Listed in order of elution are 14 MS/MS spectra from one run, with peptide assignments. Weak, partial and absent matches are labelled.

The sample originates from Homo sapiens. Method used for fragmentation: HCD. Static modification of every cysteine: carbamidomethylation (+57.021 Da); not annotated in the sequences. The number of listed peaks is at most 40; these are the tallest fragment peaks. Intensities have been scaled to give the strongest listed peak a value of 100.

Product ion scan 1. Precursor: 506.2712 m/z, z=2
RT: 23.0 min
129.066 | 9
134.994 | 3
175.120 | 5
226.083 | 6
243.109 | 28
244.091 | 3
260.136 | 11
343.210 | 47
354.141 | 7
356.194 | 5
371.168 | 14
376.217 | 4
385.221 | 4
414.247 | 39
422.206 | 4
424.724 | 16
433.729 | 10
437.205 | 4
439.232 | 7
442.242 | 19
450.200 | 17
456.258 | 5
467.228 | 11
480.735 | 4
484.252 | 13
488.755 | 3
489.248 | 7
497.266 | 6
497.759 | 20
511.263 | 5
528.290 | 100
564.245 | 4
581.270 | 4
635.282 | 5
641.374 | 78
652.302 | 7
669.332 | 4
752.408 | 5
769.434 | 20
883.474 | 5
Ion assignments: 528.290 = y5, 641.374 = y6, 343.210 = y3, 414.247 = y4, 243.109 = b3, 769.434 = y7, 497.759 = precursor-17^2+, 442.242 = y8^2+, 371.168 = b4, 484.252 = b5, 467.228 = b5-17, 433.729 = y8-17^2+, 129.066 = b2, 354.141 = b4-17, 652.302 = b7-17, 497.266 = precursor-18^2+, 226.083 = b3-17, 456.258 = a5, 883.474 = y8, 356.194 = internal-NQL, 175.120 = y1, 752.408 = y7-17, 511.263 = y5-17, 669.332 = b7, 581.270 = b6-17, 385.221 = y7^2+
Putative peptide: GANQLNAPAR [confident]

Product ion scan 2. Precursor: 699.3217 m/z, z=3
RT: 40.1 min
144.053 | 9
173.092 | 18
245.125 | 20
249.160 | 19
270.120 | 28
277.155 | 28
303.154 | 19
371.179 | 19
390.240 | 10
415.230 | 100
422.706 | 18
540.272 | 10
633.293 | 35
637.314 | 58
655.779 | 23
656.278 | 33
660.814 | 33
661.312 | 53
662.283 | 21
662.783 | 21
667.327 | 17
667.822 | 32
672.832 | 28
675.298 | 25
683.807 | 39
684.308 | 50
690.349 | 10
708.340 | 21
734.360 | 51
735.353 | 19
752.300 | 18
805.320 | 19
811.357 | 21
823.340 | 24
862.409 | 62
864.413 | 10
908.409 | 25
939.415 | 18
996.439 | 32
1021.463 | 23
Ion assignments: 415.230 = y4, 862.409 = y8, 637.314 = y12^2+, 734.360 = y7, 672.832 = y13^2+, 823.340 = b8, 805.320 = b8-18, 422.706 = y8-18^2+, 173.092 = b2, 752.300 = b7
Putative peptide: ATMDTTMAPNSLQTSMPGNK [fairly confident]

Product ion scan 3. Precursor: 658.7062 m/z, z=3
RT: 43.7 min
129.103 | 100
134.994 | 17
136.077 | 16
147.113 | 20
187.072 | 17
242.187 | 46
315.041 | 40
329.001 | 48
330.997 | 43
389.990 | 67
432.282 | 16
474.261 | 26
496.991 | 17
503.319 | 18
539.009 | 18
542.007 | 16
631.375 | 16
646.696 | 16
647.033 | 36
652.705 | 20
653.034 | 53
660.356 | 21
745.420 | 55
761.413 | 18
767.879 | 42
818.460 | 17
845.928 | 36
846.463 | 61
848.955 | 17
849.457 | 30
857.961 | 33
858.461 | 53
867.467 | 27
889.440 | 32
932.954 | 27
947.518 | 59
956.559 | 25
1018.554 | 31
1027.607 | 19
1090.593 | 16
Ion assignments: 129.103 = y1-18, 846.463 = y8, 947.518 = y9, 745.420 = y7, 653.034 = precursor-17^3+, 858.461 = y17-17^2+, 242.187 = b2, 857.961 = b17^2+, 1018.554 = y10, 849.457 = b17-18^2+ M+1, 474.261 = y9^2+, 956.559 = b9, 652.705 = precursor-18^3+, 147.113 = y1, 503.319 = y5, 848.955 = b17-18^2+, 631.375 = y6, 432.282 = y4
Putative peptide: LKPFLQSAAATTNQATALK [confident]

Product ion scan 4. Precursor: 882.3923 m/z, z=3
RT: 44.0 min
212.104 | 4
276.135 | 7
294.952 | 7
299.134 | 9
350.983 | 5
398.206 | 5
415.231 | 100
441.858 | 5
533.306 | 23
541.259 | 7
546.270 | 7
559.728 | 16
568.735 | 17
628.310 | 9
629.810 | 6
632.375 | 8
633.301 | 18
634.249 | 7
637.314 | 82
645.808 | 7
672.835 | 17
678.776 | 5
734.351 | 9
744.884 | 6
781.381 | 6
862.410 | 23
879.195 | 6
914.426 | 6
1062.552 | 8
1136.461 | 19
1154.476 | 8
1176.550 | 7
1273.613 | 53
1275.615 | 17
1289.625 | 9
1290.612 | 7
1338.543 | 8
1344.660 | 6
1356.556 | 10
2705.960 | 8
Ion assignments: 415.231 = y4, 637.314 = y12^2+, 1273.613 = y12, 862.410 = y8, 1136.461 = b10-18, 633.301 = y6, 672.835 = y13^2+, 628.310 = y12-18^2+, 734.351 = y7, 299.134 = internal-PNS, 1154.476 = b10, 546.270 = y5, 276.135 = b2, 1344.660 = y13, 398.206 = y4-17, 212.104 = internal-PN
Putative peptide: FQEEATMDTTM[Oxidation]APNSLQTSMPGNK [leaning]; alternatively FQEEATM[Oxidation]DTTMAPNSLQTSMPGNK [doubtful]
The fragments leave the site open.

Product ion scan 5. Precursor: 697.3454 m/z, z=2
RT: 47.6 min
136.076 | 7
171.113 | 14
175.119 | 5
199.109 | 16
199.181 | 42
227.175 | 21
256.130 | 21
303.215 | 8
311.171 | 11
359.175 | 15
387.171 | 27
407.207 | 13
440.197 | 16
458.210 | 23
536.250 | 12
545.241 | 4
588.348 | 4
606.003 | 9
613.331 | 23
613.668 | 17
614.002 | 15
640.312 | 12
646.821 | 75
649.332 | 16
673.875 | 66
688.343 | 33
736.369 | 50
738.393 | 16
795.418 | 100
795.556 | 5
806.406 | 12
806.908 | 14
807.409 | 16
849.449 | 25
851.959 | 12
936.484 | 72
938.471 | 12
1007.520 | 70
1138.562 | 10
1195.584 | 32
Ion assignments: 646.821 = y12^2+, 936.484 = y8, 1007.520 = y9, 736.369 = y6, 688.343 = precursor-18^2+, 1195.584 = y11, 387.171 = b4, 849.449 = y7, 458.210 = b5, 256.130 = b3, 649.332 = y5, 199.109 = b2, 440.197 = b5-18, 359.175 = a4, 171.113 = a2, 407.207 = y3, 640.312 = b7-18, 536.250 = y4, 1138.562 = y10, 175.119 = y1, 545.241 = b6
Putative peptide: TPGMASLSLETMR [confident]

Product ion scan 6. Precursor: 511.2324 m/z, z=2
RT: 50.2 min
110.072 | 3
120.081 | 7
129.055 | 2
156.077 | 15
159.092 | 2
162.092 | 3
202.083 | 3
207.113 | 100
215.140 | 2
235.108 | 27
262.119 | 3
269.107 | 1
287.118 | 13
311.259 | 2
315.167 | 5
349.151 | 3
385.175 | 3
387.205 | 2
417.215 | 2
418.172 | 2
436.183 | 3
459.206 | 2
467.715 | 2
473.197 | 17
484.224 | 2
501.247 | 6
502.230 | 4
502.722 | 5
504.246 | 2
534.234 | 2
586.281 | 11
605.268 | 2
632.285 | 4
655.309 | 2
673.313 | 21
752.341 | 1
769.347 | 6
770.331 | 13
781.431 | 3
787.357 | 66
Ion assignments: 207.113 = a2, 787.357 = y6, 235.108 = b2, 673.313 = y5, 473.197 = y3, 156.077 = y1, 287.118 = y2, 770.331 = y6-17, 586.281 = y4, 120.081 = Imm-F, 769.347 = y6-18, 501.247 = internal-NSLW, 502.722 = precursor-17^2+, 315.167 = internal-NSL, 502.230 = precursor-18^2+, 349.151 = b3, 202.083 = internal-NS, 385.175 = y6-18^2+, 436.183 = b4, 262.119 = internal-FN, 110.072 = Imm-H, 387.205 = internal-SLW, 459.206 = y7-17^2+, 467.715 = y7^2+, 418.172 = b4-18, 159.092 = Imm-W, 655.309 = y5-18, 269.107 = y2-18
Putative peptide: SFNSLWMH [confident]

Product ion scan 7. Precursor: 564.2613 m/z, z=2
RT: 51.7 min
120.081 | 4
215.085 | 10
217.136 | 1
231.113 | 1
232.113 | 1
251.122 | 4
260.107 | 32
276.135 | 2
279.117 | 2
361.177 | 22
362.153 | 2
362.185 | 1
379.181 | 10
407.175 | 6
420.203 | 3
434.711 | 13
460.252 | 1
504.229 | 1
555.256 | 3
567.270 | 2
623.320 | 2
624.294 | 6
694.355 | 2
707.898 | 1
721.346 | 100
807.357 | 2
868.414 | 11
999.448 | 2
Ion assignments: 721.346 = y7, 260.107 = b3, 361.177 = y7^2+, 434.711 = y8^2+, 868.414 = y8, 379.181 = a4, 407.175 = b4, 624.294 = y6, 120.081 = Imm-F, 251.122 = internal-MF-28, 420.203 = y4, 555.256 = precursor-18^2+, 279.117 = internal-MF, 999.448 = y9, 567.270 = y5, 232.113 = a3, 504.229 = b5
Putative peptide: GAMFPGFGGMR [confident]

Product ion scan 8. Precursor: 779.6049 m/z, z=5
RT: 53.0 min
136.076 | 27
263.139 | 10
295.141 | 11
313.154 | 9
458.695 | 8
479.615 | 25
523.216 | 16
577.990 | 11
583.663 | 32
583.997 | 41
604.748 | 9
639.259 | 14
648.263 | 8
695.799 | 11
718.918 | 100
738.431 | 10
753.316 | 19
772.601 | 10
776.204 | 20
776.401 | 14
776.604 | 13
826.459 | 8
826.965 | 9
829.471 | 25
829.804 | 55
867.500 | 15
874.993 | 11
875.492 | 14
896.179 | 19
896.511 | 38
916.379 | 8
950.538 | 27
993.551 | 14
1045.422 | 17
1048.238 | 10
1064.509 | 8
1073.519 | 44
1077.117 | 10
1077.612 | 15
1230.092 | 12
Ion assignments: 718.918 = y13^2+, 829.804 = y23^3+ M+1, 1073.519 = b18^2+, 583.997 = y16^3+ M+1, 896.511 = y25^3+ M+1, 583.663 = y16^3+, 950.538 = y26^3+, 136.076 = Imm-Y, 829.471 = y23^3+, 479.615 = y13^3+, 776.204 = precursor-17^5+, 753.316 = b6, 896.179 = y25^3+, 1045.422 = b8, 523.216 = b8^2+, 1077.612 = y20^2+ M+1, 875.492 = y16^2+ M+1, 639.259 = b10-18^2+, 776.401 = precursor-17^5+ M+1, 993.551 = y27^3+, 776.604 = precursor-17^5+ M+2, 695.799 = b11-18^2+, 295.141 = internal-PSQ-18, 874.993 = y16^2+, 1077.117 = y20^2+, 263.139 = y2, 313.154 = internal-PSQ, 826.965 = y15^2+ M+1, 604.748 = b9^2+, 916.379 = b7, 826.459 = y15^2+, 1064.509 = b18-18^2+, 458.695 = b7^2+, 648.263 = b10^2+
Putative peptide: EHETQQYEYSLPVHPPPLPSQPSLKPQQPGLKPF [fairly confident]

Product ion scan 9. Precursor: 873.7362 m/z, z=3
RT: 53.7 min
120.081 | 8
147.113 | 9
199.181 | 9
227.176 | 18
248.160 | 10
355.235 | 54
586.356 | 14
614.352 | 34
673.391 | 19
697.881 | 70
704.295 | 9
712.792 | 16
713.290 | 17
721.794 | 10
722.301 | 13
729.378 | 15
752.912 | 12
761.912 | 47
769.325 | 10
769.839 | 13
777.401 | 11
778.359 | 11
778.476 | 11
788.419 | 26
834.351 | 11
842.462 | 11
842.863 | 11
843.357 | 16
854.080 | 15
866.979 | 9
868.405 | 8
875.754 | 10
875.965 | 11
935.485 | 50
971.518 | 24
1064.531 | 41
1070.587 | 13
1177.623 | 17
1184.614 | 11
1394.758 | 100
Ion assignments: 935.485 = y9, 1064.531 = y10, 788.419 = y8, 673.391 = y7, 1177.623 = y11, 713.290 = b14-17^2+, 712.792 = b14-18^2+, 586.356 = y6, 722.301 = b14^2+ M+1, 842.863 = b16^2+, 834.351 = b8, 721.794 = b14^2+, 769.325 = b15-18^2+, 248.160 = y2, 147.113 = y1, 120.081 = Imm-F
Putative peptide: EGMPHNPAMGGDFTLEFDSPVAATK [fairly confident]

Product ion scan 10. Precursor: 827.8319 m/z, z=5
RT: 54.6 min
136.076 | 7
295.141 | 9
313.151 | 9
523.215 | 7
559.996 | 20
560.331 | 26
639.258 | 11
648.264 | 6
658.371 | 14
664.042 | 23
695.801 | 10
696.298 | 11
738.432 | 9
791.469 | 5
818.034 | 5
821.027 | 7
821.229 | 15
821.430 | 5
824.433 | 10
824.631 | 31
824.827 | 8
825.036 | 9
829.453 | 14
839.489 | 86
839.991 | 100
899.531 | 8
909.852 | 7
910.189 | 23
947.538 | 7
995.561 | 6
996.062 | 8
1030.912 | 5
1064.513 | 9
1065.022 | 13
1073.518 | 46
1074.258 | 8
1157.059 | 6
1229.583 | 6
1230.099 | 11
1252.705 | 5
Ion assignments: 839.991 = y15^2+ M+1, 839.489 = y15^2+, 1073.518 = b18^2+, 824.631 = precursor-17^5+ M+1, 560.331 = y15^3+ M+1, 664.042 = y18^3+, 559.996 = y15^3+, 1065.022 = b18-18^2+ M+1, 696.298 = b11-17^2+, 639.258 = b10-18^2+, 695.801 = b11-18^2+, 824.433 = precursor-17^5+, 295.141 = internal-PSQ-18, 1064.513 = b18-18^2+, 313.151 = internal-PSQ, 996.062 = y18^2+ M+1, 824.827 = precursor-17^5+ M+2, 899.531 = y8, 909.852 = y25^3+, 136.076 = Imm-Y, 947.538 = y26^3+, 523.215 = b8^2+, 1229.583 = b21^2+, 648.264 = b10^2+, 995.561 = y18^2+, 1252.705 = y11, 1030.912 = y28^3+
Putative peptide: EHETQQYEYSLPVHPPPLPSQPSLKPQQPGLKPFLQ [tentative]

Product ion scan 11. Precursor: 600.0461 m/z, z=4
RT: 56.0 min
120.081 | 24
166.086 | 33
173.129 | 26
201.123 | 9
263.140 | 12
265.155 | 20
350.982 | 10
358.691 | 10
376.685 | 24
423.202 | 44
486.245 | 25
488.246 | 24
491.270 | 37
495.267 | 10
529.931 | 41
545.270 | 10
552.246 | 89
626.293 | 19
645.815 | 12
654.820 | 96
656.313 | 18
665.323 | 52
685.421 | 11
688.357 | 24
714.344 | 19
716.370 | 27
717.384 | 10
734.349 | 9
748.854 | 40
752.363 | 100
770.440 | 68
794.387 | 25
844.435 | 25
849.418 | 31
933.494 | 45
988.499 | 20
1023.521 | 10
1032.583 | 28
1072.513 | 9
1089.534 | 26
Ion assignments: 752.363 = y6, 654.820 = y12^2+, 552.246 = y4, 665.323 = y5, 423.202 = y3, 491.270 = b4, 716.370 = b6, 1089.534 = b10, 173.129 = internal-SL-28, 844.435 = b7, 120.081 = Imm-F, 488.246 = y4-64, 376.685 = y6^2+, 988.499 = b9, 645.815 = y12-18^2+, 1023.521 = y9, 201.123 = internal-SL, 1072.513 = b10-17, 734.349 = y6-18
Putative peptide: VPFFPQQSGTPGMASLSLETM[Oxidation]R [fairly confident]

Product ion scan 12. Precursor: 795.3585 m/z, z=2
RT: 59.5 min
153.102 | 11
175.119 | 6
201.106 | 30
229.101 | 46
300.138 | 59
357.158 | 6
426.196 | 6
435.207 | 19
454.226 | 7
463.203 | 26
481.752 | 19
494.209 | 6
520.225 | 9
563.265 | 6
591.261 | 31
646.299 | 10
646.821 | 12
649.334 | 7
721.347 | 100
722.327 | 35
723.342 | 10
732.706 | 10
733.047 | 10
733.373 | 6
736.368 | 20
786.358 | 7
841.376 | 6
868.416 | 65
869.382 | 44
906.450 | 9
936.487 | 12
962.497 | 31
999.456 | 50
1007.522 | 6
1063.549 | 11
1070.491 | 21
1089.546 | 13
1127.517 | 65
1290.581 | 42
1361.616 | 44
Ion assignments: 721.347 = y7, 1127.517 = y11, 868.416 = y8, 300.138 = b3, 999.456 = y9, 229.101 = b2, 1361.616 = y13, 1290.581 = y12, 591.261 = b6, 201.106 = a2, 463.203 = b4, 1070.491 = y10, 435.207 = a4, 520.225 = b5, 786.358 = precursor-18^2+, 563.265 = a6, 426.196 = y8-17^2+, 175.119 = y1
Putative peptide: PMAYGAMFPGFGGMR [confident]

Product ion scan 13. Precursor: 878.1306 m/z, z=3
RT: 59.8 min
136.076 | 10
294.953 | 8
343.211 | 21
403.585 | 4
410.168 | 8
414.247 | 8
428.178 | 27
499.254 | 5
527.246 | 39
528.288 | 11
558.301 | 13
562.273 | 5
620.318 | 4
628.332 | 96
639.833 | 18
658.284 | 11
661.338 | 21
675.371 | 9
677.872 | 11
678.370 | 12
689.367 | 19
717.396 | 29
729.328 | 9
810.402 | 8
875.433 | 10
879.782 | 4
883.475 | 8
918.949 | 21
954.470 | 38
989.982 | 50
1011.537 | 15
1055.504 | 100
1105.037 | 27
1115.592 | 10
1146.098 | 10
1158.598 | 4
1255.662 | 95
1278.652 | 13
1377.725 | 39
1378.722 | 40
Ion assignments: 628.332 = y12^2+, 1255.662 = y12, 1378.722 = b12 M+1, 1377.725 = b12, 717.396 = b6, 661.338 = internal-PGMLYV, 343.211 = y3, 689.367 = b12^2+, 639.833 = b11^2+, 1011.537 = y10, 558.301 = b10^2+, 1278.652 = b11, 678.370 = y13^2+ M+1, 528.288 = y5, 677.872 = y13^2+, 136.076 = Imm-Y, 1115.592 = b10, 414.247 = y4, 883.475 = y8, 562.273 = internal-PGMLY, 1158.598 = y11
Putative peptide: KQSPLYPGMLYVPFGANQLNAPAR [fairly confident]

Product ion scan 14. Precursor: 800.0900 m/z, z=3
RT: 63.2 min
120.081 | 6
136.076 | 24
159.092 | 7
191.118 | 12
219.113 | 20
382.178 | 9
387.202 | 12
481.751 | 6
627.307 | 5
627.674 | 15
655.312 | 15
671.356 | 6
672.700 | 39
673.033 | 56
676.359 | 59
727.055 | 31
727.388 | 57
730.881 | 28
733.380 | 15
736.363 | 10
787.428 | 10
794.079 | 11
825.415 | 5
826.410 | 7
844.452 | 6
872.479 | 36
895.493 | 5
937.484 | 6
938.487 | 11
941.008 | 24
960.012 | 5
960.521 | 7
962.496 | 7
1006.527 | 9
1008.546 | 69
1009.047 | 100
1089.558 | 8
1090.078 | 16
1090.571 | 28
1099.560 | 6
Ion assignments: 872.479 = y15^2+, 1090.571 = y18-18^2+, 730.881 = y12^2+, 941.008 = y16^2+, 733.380 = y18^3+, 655.312 = b5, 387.202 = b3, 794.079 = precursor-18^3+, 938.487 = b8, 787.428 = y13^2+, 1006.527 = y17^2+, 159.092 = Imm-W, 671.356 = y17^3+, 1099.560 = y18^2+, 627.307 = a5, 825.415 = b7
Putative peptide: SLWMHGLLPPHSSLPWMRPR [fairly confident]